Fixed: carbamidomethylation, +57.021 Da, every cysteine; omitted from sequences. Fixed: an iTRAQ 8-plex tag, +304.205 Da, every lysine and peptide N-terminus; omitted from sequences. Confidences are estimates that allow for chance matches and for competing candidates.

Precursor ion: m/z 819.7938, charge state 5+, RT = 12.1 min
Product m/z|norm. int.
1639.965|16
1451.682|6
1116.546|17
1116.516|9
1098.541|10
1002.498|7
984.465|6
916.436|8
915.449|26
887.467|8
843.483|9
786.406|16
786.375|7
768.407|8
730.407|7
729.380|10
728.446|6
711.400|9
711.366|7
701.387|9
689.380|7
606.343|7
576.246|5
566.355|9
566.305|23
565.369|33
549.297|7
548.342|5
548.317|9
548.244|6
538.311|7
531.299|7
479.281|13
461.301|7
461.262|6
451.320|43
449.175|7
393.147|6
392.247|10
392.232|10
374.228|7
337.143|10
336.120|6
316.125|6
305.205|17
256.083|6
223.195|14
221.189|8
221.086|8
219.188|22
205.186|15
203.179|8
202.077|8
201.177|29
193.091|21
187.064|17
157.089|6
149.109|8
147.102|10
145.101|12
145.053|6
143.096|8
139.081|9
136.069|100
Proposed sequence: SSSYGESGGYGDQGGYDKPSGGGGYGESGGYN[Deamidated]K (confidence 30%); or SSSYGESGGYGDQGGYDKPSGGGGYGESGGYNK via the M+1 peak (confidence 25%)
The 1 Da shift has two readings: isotope or deamidation.
Measured neutral mass: 4093.933 Da
Peaks accounted for for the leading candidate: 336.120 internal-YGD, 392.247 b1, 451.320 y1, 461.262 b2-H2O, 479.281 b2, 538.311 a3, 548.342 y2-H2O, 566.305 b3, 566.355 y2, 701.387 a4, 711.366 b4-H2O, 711.400 y3-H2O, 729.380 b4, 786.406 b5, 915.449 b6, 984.465 b7-H2O, 1098.541 y8-H2O, 1116.516 b9, 1116.546 y8

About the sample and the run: Source organism: Arachis hypogaea. Sample details: run type: fraction series; material: shell; extract: high-pH reversed-phase peptide fraction; itraq channels: mixed treatment conditions. Digest: trypsin. Source instrument: TripleTOF 5600.